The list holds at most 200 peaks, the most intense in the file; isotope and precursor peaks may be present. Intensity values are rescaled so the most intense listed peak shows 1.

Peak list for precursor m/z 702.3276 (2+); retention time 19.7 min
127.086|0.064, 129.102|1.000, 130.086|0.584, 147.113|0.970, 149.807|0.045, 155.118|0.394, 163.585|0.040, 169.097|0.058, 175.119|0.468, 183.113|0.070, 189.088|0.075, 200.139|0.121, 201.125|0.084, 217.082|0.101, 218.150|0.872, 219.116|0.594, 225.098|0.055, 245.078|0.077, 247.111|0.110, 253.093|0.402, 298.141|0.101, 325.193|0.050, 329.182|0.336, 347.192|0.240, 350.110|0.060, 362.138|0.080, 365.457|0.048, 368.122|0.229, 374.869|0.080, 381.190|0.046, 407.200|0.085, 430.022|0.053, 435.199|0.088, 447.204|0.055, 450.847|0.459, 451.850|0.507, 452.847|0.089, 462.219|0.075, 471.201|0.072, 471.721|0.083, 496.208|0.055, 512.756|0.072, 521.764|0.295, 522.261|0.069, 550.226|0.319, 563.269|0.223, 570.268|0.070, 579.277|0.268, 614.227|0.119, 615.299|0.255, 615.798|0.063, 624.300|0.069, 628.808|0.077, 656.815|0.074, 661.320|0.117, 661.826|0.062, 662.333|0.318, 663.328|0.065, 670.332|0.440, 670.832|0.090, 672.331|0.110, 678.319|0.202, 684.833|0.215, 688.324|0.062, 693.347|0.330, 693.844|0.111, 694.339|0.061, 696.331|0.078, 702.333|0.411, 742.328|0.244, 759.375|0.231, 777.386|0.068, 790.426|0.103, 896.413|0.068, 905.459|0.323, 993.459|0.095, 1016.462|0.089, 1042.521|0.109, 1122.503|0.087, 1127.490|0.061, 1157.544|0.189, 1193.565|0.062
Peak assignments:
m/z 147.113: y1
m/z 218.150: y2
m/z 347.192: y3
m/z 462.219: y4
m/z 563.269: y5
m/z 662.333: y6
m/z 790.426: y7
m/z 905.459: y8
m/z 1042.521: y9
m/z 521.764: y9++
m/z 1157.544: y10
m/z 579.277: y10++
m/z 628.808: y11++
m/z 247.111: b2
m/z 362.138: b3
m/z 614.227: b5
m/z 742.328: b6
m/z 471.721: b8++
m/z 129.102: y1-H2O
m/z 130.086: y1-NH3
m/z 200.139: y2-H2O
m/z 201.125: y2-NH3
m/z 329.182: y3-H2O
m/z 512.756: y9-H2O++
m/z 570.268: y10-H2O++
m/z 183.113: b2-CH4SO
m/z 298.141: b3-CH4SO
m/z 435.199: b4-CH4SO
m/z 550.226: b5-CH4SO
m/z 678.319: b6-CH4SO
m/z 777.386: b7-CH4SO
m/z 993.459: b9-CH4SO
m/z 1122.503: b10-CH4SO
m/z 219.116: a2
m/z 670.332: precursor-CH4SO++
m/z 702.333: precursor++
m/z 189.088: TD-CO internal
m/z 217.082: TD internal
m/z 225.098: DH-CO internal
m/z 245.078: DE internal
m/z 253.093: DH internal
m/z 368.122: DHD internal
m/z 381.190: HDK internal
m/z 522.261: y9++ isotope
m/z 670.832: precursor-CH4SO++ isotope
Proposed peptides:
  M(+15.99)VDHDKVTDEAK | very strong, 99%
Modified residues: oxidation on M1 | Mass error: +0.6 ppm | Bond coverage: 11 of 11 | Source protein: ATP-dependent protease ATPase subunit HslU (hslU, Q73NE3) | Position in protein: 274-285 | Taxon: Treponema denticola

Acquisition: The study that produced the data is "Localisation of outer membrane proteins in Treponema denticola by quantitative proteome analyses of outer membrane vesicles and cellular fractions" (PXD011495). Source organism: Treponema denticola ATCC 35405. Conditions of this sample: strain: ATCC 35405. The sample was digested using trypsin. Which instrument? Q Exactive.